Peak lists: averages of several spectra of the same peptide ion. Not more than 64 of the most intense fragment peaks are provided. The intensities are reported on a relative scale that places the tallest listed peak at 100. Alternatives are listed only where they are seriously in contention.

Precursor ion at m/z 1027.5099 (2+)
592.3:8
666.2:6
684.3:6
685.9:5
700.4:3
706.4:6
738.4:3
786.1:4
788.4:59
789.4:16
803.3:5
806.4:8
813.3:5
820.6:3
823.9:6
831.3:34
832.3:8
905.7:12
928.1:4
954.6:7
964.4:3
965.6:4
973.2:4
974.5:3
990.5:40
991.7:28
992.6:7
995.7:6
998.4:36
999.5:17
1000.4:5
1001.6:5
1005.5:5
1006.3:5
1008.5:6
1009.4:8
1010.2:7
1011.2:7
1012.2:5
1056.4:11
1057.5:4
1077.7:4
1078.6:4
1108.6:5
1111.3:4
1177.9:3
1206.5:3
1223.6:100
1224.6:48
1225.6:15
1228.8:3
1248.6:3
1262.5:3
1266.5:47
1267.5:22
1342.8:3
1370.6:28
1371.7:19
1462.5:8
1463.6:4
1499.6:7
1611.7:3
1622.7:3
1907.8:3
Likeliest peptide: LMYFEFPQPLPVC[Carbamidomethyl]GDIK
Est. probability: 99%
Mods: carbamidomethylation on C13
Calculated mass: 2053.0053 Da
Matched intensity: 70%
Protein: Phosphatidylinositol 3,4,5-trisphosphate 3-phosphatase and dual-specificity protein phosphatase PTEN (Pten, O54857)
Residues: 238-254
Residues the ladder does not order: L1-M2, P7-Q8, P9-L10, P11-V12, G14-I16
Peak assignments: 592.3 (y5), 666.2 (b5-H2O), 684.3 (b5), 685.9 (y12²⁺), 788.4 (y7), 789.4 (y7 M+1), 803.3 (a6), 813.3 (b6-H2O), 823.9 (y14²⁺), 831.3 (b6), 832.3 (b6 M+1), 905.7 (y15²⁺), 998.4 (y9), 999.5 (y9 M+1), 1056.4 (b8), 1057.5 (b8 M+1), 1108.6 (y10-H2O), 1206.5 (y11-NH3), 1223.6 (y11), 1224.6 (y11 M+1), 1248.6 (b10-H2O), 1266.5 (b10), 1267.5 (b10 M+1), 1370.6 (y12), 1371.7 (y12 M+1), 1462.5 (b12), 1463.6 (b12 M+1), 1499.6 (y13), 1622.7 (b13), 1907.8 (b16)

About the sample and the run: The biological source of the sample is Rattus norvegicus. Fragmentation by CID. The fragment scans are low resolution (about ±0.5 m/z).